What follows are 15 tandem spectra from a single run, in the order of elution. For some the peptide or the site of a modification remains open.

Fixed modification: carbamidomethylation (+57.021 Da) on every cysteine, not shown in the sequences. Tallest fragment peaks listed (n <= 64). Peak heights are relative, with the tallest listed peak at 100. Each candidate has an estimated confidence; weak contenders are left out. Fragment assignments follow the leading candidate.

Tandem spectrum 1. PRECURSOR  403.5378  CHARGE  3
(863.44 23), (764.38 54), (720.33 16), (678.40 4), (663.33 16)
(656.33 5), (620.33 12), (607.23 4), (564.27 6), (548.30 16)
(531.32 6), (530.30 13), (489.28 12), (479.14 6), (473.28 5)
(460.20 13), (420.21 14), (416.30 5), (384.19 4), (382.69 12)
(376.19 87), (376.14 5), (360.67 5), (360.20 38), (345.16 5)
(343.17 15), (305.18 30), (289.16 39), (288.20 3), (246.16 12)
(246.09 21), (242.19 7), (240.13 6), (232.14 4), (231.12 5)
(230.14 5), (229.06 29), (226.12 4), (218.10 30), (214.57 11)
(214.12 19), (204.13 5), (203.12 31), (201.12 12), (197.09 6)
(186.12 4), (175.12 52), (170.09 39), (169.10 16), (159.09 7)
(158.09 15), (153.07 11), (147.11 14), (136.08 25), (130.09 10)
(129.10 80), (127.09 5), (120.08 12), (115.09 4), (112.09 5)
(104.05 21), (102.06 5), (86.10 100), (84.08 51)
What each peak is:
- 129.10: y1-H2O
- 764.38: y7
- 84.08: immonium K-NH3
- 305.18: y3
- 863.44: y8
- 104.05: immonium M
- 214.12: b2
- 548.30: y5
- 663.33: y6
- 420.21: y4
- 147.11: y1
- 460.20: int. TDKD
- 382.69: y7²⁺
- 130.09: y1-NH3
- 197.09: b2-NH3
- 345.16: b3
- 204.13: y2
- 186.12: a2
Putative peptide: VNMVTDKDTGK as its M+1 isotope
Probability correct: 0.99
Close rivals: none

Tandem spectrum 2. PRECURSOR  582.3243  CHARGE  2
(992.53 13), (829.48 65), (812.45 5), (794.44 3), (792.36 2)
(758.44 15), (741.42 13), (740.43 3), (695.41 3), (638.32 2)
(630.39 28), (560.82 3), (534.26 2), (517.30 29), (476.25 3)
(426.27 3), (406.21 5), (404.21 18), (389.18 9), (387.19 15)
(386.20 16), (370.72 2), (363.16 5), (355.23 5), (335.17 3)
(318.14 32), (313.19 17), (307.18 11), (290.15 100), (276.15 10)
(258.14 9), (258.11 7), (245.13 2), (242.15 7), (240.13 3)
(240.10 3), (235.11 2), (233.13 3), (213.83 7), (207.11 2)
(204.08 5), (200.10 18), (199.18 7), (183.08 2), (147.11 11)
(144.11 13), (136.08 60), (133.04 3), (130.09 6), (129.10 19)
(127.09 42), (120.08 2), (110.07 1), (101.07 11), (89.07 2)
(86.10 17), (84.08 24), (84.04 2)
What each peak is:
- 829.48: y7
- 136.08: immonium Y
- 318.14: b2-NH3
- 517.30: y4
- 630.39: y5
- 84.08: immonium K-NH3
- 129.10: y1-H2O
- 404.21: y3
- 200.10: int. AQ
- 86.10: immonium L/I
- 313.19: int. AQI
- 386.20: y3-H2O
- 758.44: y6
- 387.19: y3-NH3
- 992.53: y8
- 144.11: a1
- 741.42: y6-NH3
- 307.18: a2
- 147.11: y1
- 101.07: immonium Q
- 276.15: y2
- 389.18: b3-NH3
- 258.14: y2-H2O
- 242.15: int. QI
- 258.11: int. QE
- 130.09: y1-NH3
- 406.21: b3
- 355.23: int. QII
- 363.16: int. YAQ
- 812.45: y7-NH3
- 740.43: y6-H2O
- 426.27: int. AQII
- 335.17: b2
- 476.25: int. YAQI
- 240.10: int. QE-H2O
- 207.11: int. YA-CO
- 84.04: immonium E-H2O
- 235.11: int. YA
- 370.72: y6-H2O²⁺
- 534.26: b4
Putative peptide: K[Carbamyl]YAQIIQEK
Probability correct: 0.90
Close rivals: none
Precursor mass error: -0.5 ppm

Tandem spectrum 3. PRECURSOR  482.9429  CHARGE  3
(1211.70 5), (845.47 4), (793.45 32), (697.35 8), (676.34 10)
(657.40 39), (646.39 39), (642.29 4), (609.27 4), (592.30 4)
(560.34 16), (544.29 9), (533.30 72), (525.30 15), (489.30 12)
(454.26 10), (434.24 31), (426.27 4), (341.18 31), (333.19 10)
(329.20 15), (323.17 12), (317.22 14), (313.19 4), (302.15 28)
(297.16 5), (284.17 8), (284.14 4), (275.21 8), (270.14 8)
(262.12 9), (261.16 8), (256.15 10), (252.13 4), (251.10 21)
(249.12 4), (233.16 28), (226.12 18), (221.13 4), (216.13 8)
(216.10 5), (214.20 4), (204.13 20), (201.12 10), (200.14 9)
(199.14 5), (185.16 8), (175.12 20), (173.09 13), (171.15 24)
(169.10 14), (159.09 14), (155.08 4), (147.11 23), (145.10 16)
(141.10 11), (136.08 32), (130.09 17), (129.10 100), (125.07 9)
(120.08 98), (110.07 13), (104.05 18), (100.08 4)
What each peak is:
- 129.10: y1-H2O
- 120.08: immonium F
- 657.40: y7
- 341.18: int. PATA
- 147.11: y1
- 204.13: y2
- 130.09: y1-NH3
- 560.34: y6
- 329.20: y7²⁺
- 317.22: y3
- 489.30: y5
- 676.34: b6
- 454.26: int. PATAI
- 544.29: b5-H2O
- 200.14: b2
- 270.14: int. PAT
- 252.13: int. PAT-H2O
Putative peptide: AKFNTNLPATAIGK as its M+1 isotope
Probability correct: 0.99
Close rivals: none

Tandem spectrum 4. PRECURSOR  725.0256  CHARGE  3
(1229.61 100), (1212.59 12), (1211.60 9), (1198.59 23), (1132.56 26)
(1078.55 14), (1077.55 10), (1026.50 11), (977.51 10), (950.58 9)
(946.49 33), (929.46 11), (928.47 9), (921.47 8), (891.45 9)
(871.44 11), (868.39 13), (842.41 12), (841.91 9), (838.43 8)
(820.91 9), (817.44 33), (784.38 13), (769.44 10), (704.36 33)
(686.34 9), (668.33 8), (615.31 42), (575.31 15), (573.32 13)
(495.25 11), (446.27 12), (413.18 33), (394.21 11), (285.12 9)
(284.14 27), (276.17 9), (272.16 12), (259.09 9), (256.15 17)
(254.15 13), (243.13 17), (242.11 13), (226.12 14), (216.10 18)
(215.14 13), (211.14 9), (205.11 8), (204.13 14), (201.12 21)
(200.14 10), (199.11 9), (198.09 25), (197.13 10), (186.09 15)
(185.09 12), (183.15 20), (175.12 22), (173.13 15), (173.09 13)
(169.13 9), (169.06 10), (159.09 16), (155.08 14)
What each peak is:
- 1229.61: y10
- 615.31: y10²⁺
- 946.49: y8
- 704.36: y6
- 817.44: y7
- 413.18: b5-H2O
- 284.14: int. PW
- 1132.56: y9
- 198.09: b3-H2O
- 183.15: int. PL-CO
- 216.10: b3
- 243.13: int. EI
- 256.15: int. PW-CO
- 159.09: immonium W
- 575.31: y5
- 186.09: int. AN
- 155.08: int. GP
- 204.13: y2
- 242.11: int. SGP
- 215.14: int. EI-CO
- 1212.59: y10-NH3
- 446.27: y4
- 929.46: y8-NH3
- 871.44: y16²⁺
- 928.47: y8-H2O
- 820.91: y15²⁺
- 686.34: y6-H2O
- 259.09: int. EE
- 1211.60: y10-H2O
- 211.14: int. PL
Putative peptide: GSANTTGSGPLPWEIEENKGK as its M+1 isotope
Probability correct: 0.99
Close rivals: none

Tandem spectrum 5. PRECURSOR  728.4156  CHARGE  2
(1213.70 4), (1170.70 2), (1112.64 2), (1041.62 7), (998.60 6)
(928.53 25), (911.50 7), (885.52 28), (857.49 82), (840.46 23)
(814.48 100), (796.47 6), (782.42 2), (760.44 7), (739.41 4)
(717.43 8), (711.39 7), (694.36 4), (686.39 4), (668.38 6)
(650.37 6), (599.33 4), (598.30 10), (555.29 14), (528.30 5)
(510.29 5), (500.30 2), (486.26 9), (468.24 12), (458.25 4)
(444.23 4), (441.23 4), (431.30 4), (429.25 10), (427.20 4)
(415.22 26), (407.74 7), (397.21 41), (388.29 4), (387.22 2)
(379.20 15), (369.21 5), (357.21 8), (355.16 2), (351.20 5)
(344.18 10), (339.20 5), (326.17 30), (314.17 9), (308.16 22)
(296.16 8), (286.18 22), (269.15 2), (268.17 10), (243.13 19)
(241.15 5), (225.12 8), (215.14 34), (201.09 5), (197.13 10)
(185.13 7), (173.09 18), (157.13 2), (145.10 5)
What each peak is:
- 857.49: y7
- 397.21: b4-H2O
- 215.14: a2
- 326.17: b3-H2O
- 415.22: b4
- 928.53: y8
- 840.46: y7-NH3
- 286.18: y2-NH3
- 243.13: b2
- 173.09: y1-NH3
- 555.29: int. PPTMK
- 344.18: b3
- 429.25: y7²⁺
- 225.12: b2-H2O
- 296.16: int. PPT
- 357.21: int. TALA
- 760.44: y6
- 911.50: y8-NH3
- 1041.62: y9
- 185.13: int. AL
- 668.38: int. PPTMKI
- 528.30: b5
- 510.29: b5-H2O
- 1213.70: y11
- 431.30: y3
- 427.20: int. PPTM
- 500.30: a5
- 387.22: a4
- 157.13: int. AL-CO
- 1112.64: y10
Putative peptide: EITALAPPTMKIK[Carbamyl]
Probability correct: 0.50
Close rivals: EITALAPPTMK[Carbamyl]IK [0.40]
The peaks do not settle the modification site.

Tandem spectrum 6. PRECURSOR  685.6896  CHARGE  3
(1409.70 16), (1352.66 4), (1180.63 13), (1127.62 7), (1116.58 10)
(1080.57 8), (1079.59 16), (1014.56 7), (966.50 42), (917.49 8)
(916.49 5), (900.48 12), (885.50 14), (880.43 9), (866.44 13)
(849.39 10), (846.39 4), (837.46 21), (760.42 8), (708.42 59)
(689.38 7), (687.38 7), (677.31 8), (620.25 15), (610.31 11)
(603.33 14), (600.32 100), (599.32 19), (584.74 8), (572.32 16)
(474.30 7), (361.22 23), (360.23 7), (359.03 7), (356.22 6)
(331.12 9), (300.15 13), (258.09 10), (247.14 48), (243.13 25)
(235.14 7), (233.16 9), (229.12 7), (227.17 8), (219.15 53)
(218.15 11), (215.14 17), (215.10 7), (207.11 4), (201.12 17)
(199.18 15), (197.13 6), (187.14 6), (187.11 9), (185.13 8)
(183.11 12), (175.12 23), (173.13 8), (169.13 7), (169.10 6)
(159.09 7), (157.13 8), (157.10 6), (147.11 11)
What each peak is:
- 708.42: y6
- 219.15: a2
- 247.14: b2
- 966.50: y8
- 175.12: y1
- 361.22: y3
- 837.46: y7
- 1409.70: y13
- 1079.59: y9
- 1180.63: y10
- 300.15: int. IAD
- 331.12: int. GGDT
- 360.23: b3
- 474.30: y4
Putative peptide: VFIADVGGDTIEEPHISVR as its M+1 isotope
Probability correct: 0.99
Close rivals: none

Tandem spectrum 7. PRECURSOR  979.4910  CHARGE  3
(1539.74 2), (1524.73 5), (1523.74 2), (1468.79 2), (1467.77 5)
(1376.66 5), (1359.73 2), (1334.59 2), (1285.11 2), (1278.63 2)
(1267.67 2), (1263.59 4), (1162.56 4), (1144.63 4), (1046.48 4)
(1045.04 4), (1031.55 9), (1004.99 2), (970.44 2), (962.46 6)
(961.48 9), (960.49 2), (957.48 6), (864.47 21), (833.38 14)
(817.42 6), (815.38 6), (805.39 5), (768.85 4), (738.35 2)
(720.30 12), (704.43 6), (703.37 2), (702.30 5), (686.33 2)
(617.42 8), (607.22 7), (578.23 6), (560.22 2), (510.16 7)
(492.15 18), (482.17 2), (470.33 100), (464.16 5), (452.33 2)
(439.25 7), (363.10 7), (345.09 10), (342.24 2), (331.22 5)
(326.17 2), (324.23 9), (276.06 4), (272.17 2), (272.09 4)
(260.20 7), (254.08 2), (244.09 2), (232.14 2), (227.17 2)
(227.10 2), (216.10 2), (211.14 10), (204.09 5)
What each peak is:
- 1376.66: y13
- 1524.73: y14 iso1
- 1263.59: y12
- 1162.56: y11
- 1523.74: y14
- 232.14: y2
- 960.49: y9
Putative peptide: GLPVTCEVAPHHLFLTSDDLDTVGQGR as its M+2 isotope
Probability correct: 0.60
Close rivals: something else [0.40]

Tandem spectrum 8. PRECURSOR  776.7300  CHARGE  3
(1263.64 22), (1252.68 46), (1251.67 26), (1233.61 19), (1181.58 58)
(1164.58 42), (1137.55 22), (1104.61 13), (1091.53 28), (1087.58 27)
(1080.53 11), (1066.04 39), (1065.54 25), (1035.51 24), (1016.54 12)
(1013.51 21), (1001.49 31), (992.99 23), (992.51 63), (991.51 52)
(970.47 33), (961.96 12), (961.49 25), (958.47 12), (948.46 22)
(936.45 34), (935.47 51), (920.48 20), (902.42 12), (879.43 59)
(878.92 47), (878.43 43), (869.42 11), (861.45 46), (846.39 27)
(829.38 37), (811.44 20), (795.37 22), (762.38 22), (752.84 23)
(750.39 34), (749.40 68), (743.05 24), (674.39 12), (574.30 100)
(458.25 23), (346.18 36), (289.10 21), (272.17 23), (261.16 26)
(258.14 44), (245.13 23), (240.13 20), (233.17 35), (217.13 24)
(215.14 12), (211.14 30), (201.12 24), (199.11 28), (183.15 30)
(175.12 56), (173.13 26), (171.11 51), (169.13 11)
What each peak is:
- 574.30: y10²⁺
- 1181.58: b11
- 935.47: y17²⁺
- 171.11: a2
- 878.92: y16²⁺
- 258.14: y2-H2O
- 1066.04: y19²⁺ iso1
- 829.38: y15²⁺
- 346.18: b3
- 970.47: b18²⁺
- 1091.53: b20²⁺
- 199.11: b2
- 1065.54: y19²⁺
- 743.05: y20³⁺
- 961.96: b18-NH3²⁺
Putative peptide: TPFLLVGTQSDLRDDASTIEK, carrying a sodium ion in place of a proton (+21.982 Da) at an undetermined site
Probability correct: 0.40
Close rivals: something else [0.60]

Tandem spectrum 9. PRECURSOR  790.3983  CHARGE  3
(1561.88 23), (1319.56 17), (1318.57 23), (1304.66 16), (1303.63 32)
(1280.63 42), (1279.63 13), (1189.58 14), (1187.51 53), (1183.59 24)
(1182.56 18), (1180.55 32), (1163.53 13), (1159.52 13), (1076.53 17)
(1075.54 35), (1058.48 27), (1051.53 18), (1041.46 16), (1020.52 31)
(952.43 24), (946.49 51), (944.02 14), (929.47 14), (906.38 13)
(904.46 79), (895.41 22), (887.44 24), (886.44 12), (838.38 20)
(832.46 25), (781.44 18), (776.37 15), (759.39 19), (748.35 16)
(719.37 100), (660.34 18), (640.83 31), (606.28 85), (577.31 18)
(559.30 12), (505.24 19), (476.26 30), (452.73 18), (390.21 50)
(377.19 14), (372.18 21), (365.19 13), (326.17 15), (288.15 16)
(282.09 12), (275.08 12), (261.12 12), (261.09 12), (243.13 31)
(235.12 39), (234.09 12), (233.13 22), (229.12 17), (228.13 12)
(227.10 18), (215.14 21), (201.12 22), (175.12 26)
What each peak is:
- 719.37: y6
- 606.28: y5
- 946.49: y8
- 390.21: y3
- 235.12: b2
- 1075.54: y9
- 1180.55: b11
- 1303.63: y11
- 243.13: int. LE
- 476.26: b5
- 175.12: y1
- 832.46: y7
- 952.43: b9
- 887.44: y15-H2O²⁺
- 201.12: int. VT
- 215.14: int. IT
- 838.38: b8
- 505.24: y4
- 660.34: b7-H2O
- 577.31: b6
- 229.12: int. LD
- 288.15: b3-H2O
- 377.19: b4
- 929.47: y8-NH3
- 1163.53: b11-NH3
- 228.13: int. NL
- 275.08: int. CN
- 559.30: b6-H2O
Putative peptide: HPAAVTTCNLDLENLITDTNR as its M+1 isotope
Probability correct: 0.90
Close rivals: none

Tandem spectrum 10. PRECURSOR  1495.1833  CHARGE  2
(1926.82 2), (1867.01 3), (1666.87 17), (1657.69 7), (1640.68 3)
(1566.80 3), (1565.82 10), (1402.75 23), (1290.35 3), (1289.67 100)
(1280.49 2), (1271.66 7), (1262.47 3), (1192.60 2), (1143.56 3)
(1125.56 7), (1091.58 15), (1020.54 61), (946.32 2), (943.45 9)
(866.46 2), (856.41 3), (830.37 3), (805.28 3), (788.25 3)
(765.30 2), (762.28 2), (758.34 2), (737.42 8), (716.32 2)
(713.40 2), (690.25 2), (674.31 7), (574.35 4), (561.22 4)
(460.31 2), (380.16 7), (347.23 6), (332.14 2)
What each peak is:
- 1289.67: y12
- 1020.54: y9
- 1402.75: y13
- 1666.87: y15
- 1091.58: y10
- 1565.82: y14
- 737.42: y6
- 1271.66: y12-H2O
- 347.23: y3
- 574.35: y5
- 805.28: b6
- 1867.01: y17
- 788.25: b6-NH3
- 690.25: b5
- 946.32: b8-NH3
- 332.14: b2
- 866.46: y7
- 460.31: y4
Putative peptide: CK[Carbamyl]DNEDGTCTVTYLPTAPGEYNITVK
Probability correct: 0.90
Close rivals: none
Precursor mass error: +1.3 ppm

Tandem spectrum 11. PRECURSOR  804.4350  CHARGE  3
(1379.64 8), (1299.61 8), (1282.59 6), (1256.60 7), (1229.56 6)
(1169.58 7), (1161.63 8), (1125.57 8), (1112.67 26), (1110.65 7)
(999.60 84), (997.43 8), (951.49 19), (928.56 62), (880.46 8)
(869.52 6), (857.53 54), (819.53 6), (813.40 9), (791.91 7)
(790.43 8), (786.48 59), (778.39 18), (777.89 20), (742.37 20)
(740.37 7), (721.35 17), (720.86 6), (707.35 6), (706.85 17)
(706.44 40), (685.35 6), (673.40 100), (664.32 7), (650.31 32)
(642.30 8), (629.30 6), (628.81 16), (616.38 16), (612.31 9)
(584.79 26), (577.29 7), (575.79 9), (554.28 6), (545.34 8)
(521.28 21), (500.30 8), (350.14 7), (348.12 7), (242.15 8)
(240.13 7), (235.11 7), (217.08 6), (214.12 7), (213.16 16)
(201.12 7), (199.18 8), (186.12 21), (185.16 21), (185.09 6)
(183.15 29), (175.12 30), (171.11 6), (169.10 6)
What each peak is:
- 673.40: y6
- 999.60: y10
- 928.56: y9
- 786.48: y7
- 857.53: y8
- 650.31: b11²⁺
- 175.12: y1
- 584.79: b10²⁺
- 1112.67: y11
- 521.28: b5
- 742.37: b13²⁺
- 777.89: b14²⁺
- 706.85: b12²⁺
- 616.38: y5
- 813.40: b15²⁺
- 575.79: b10-H2O²⁺
- 1299.61: b11
- 545.34: y4
- 500.30: y10²⁺
- 242.15: int. ALG
- 214.12: int. AAA
- 348.12: int. SEM
- 171.11: int. LG
- 169.10: int. PA
- 217.08: int. SE
- 1282.59: b11-NH3
Putative peptide: KPASHPK[Carbamyl]YSEMIAAALGALKER
Probability correct: 0.75
Close rivals: something else [0.25]

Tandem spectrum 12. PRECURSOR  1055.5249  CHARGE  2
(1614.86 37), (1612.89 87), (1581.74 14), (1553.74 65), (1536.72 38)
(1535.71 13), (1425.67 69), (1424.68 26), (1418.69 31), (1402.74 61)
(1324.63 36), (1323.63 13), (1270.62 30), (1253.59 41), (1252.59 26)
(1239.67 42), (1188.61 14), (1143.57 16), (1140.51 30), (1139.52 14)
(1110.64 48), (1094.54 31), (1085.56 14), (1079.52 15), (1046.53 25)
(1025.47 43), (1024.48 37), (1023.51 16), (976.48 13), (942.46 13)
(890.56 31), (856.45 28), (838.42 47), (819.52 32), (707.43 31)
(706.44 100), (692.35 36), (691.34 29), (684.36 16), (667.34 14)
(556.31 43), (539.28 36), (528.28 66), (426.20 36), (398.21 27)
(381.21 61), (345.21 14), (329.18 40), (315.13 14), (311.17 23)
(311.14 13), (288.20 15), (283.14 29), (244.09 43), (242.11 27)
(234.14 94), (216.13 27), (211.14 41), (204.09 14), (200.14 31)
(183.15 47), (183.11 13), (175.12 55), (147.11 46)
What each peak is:
- 234.14: y2
- 1425.67: y12 iso1
- 528.28: y4
- 381.21: y3
- 838.42: y6
- 147.11: y1
- 556.31: b5
- 1025.47: y8 iso1
- 1253.59: b12-NH3
- 329.18: b3
- 1536.72: y13-NH3 iso1
- 1024.48: y8
- 692.35: y5 iso1
- 426.20: b4-NH3
- 539.28: b5-NH3
- 1324.63: y11 iso1
- 200.14: b2
- 1270.62: b12
- 691.34: y5
- 856.45: b8
- 216.13: y2-H2O
- 1252.59: y10
- 1424.68: y12
- 311.17: b3-H2O
- 684.36: b6
- 1139.52: y9
- 667.34: b6-NH3
- 1535.71: y13-NH3
- 1323.63: y11
- 183.11: b2-NH3
Putative peptide: KAENIQTALDGEFYFFSK as its M+2 isotope
Probability correct: 0.99
Close rivals: none

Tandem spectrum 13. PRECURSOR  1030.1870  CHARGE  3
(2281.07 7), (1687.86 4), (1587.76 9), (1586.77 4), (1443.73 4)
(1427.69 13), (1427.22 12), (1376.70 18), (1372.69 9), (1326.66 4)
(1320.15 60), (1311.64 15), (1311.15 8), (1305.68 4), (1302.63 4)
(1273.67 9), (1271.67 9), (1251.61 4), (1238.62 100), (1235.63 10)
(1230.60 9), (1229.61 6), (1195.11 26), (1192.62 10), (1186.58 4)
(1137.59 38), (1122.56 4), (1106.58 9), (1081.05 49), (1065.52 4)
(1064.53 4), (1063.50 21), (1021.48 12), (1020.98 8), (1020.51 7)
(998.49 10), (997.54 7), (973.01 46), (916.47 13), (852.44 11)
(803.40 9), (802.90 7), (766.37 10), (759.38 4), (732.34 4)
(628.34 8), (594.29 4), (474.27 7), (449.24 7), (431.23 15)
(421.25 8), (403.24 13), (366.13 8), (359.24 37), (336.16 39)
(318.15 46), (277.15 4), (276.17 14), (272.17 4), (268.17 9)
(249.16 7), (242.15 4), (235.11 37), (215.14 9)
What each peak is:
- 1238.62: y22²⁺
- 1320.15: y23²⁺
- 1081.05: y19²⁺
- 973.01: y17²⁺
- 318.15: b3-H2O
- 336.16: b3
- 1137.59: y20²⁺
- 235.11: b2
- 359.24: y3
- 1195.11: y21²⁺
- 1063.50: y9
- 1376.70: y24²⁺
- 1311.64: y23-NH3²⁺
- 431.23: b4-H2O
- 916.47: y16²⁺
- 1427.22: y25²⁺
- 852.44: y15²⁺
- 766.37: y6
- 1587.76: y14-NH3
- 803.40: y14²⁺ iso1
- 215.14: int. TL
- 366.13: int. YSD
- 421.25: a4
- 1311.15: y23-H2O²⁺
- 449.24: b4
- 802.90: y14²⁺
- 474.27: y4
- 249.16: int. LY-CO
- 1229.61: y22-H2O²⁺
- 277.15: int. LY
- 242.15: int. LQ
- 1186.58: y21-NH3²⁺
- 594.29: b5-H2O
Putative peptide: YATLYSDITDLQVSNIARPAEYEDAIR as its M+1 isotope
Probability correct: 0.99
Close rivals: none

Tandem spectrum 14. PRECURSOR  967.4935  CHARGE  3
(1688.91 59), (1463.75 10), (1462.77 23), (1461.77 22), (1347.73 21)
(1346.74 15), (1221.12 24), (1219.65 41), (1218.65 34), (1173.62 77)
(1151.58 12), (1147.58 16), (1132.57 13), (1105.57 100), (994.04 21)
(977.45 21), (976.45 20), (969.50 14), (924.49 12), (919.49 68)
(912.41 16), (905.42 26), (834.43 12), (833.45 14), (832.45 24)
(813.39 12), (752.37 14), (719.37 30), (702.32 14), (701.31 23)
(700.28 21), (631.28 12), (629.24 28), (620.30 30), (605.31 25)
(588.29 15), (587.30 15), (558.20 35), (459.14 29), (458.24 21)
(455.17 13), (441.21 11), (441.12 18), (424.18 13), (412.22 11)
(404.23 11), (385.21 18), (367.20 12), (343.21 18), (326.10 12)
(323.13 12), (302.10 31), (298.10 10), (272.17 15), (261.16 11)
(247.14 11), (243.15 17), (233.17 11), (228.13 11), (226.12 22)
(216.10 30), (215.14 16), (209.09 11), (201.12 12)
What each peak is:
- 1105.57: y9
- 919.49: y8
- 1219.65: y10 iso1
- 1218.65: y10
- 620.30: y5
- 719.37: y6
- 216.10: b2
- 605.31: b5
- 832.45: y7
- 1221.12: y20²⁺
- 1462.77: y12 iso1
- 1461.77: y12
- 458.24: b4
- 994.04: y17²⁺
- 912.41: b7
- 1147.58: y19²⁺
- 1346.74: y11
- 588.29: b5-NH3
- 587.30: b5-H2O
- 752.37: b6
- 455.17: int. FFC
- 441.21: b4-NH3
- 404.23: y3
Putative peptide: TNNKFFCPTVN[Deamidated]LDKLWSLVSEQTR as its M+2 isotope
Probability correct: 0.85
Close rivals: something else [0.15]

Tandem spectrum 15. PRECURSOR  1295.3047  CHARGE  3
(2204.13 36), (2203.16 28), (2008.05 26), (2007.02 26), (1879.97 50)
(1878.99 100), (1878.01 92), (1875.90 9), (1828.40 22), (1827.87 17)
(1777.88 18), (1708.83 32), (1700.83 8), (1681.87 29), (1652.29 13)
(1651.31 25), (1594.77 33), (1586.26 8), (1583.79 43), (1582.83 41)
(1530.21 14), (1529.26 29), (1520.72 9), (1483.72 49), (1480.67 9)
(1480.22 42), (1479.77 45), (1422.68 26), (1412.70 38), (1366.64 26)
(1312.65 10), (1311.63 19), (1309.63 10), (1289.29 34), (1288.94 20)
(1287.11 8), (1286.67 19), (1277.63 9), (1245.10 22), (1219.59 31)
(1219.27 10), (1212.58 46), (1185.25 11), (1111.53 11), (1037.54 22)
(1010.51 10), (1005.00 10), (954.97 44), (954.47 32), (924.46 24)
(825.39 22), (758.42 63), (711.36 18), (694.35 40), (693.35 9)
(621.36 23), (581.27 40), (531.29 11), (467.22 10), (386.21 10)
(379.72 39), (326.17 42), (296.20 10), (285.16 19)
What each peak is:
- 758.42: y7
- 954.97: y17²⁺ iso1
- 326.17: int. EVP
- 694.35: b6
- 581.27: b5
- 379.72: y7²⁺
- 1594.77: y28²⁺
- 1708.83: y30²⁺
- 954.47: y17²⁺
- 1529.26: y27²⁺
- 1366.64: y24²⁺
- 2007.02: y18
- 1651.31: y29²⁺
- 924.46: b8
- 1037.54: b9
- 825.39: b7
- 1245.10: y22²⁺
- 1288.94: precursor-NH3³⁺
- 1827.87: y32²⁺
- 531.29: y5
- 1185.25: y31³⁺
- 467.22: int. ITHD
- 1309.63: y23²⁺
- 1875.90: b16
- 1277.63: y12-H2O
- 1520.72: y14-NH3
- 1586.26: y28-NH3²⁺
Putative peptide: NITHDLMVLLNESHQ[Deamidated]EVPSWLESTAYDARPTASR as its M+2 isotope
Probability correct: 0.80
Close rivals: NITHDLMVLLN[Deamidated]ESHQEVPSWLESTAYDARPTASR as its M+2 isotope [0.10]

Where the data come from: Species sampled: Dreissena polymorpha. Proteins run briefly into SDS-PAGE, excised as a single band, trypsin digested; peptides analysed by LC-MS/MS on a Q Exactive HF. Proteolytic enzyme: trypsin.